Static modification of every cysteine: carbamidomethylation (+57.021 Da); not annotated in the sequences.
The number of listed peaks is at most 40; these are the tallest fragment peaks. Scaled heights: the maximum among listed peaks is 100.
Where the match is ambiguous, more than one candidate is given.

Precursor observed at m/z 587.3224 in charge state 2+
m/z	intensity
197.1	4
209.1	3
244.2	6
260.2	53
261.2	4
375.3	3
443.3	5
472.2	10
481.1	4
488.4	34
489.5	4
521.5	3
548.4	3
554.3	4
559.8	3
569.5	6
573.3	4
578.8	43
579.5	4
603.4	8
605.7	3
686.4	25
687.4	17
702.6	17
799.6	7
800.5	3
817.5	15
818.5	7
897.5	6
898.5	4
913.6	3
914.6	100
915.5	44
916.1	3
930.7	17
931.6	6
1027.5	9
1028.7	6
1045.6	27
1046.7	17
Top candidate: KDIDVDIDIK
Est. probability: 0.99
Precursor mass error: +1.2 ppm
Matched intensity: 84%
Backbone bonds with an ion: 9 of 9
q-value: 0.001
Neutral mass: 1172.630 Da
Specificity: one end was not made by the enzyme
Peak annotations:
244.2 b2
260.2 y2
375.3 y3
472.2 b4
488.4 y4
489.5 y4 13C
578.8 parent-H2O²⁺
603.4 y5
686.4 b6
702.6 y6
817.5 y7
818.5 y7 13C
897.5 b8-NH3
898.5 b8-NH3 13C
913.6 y8-NH3
914.6 b8
915.5 b8 13C
930.7 y8
931.6 y8 13C
1027.5 b9
1045.6 y9
1046.7 y9 13C

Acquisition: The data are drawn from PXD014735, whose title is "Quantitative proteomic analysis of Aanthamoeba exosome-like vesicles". This sample is of Acanthamoeba castellanii origin. The sample was digested using trypsin. Mass spectrometer: LTQ Orbitrap. Fragmentation method: CID. Fragments were measured at unit resolution, so match them within 0.5 m/z.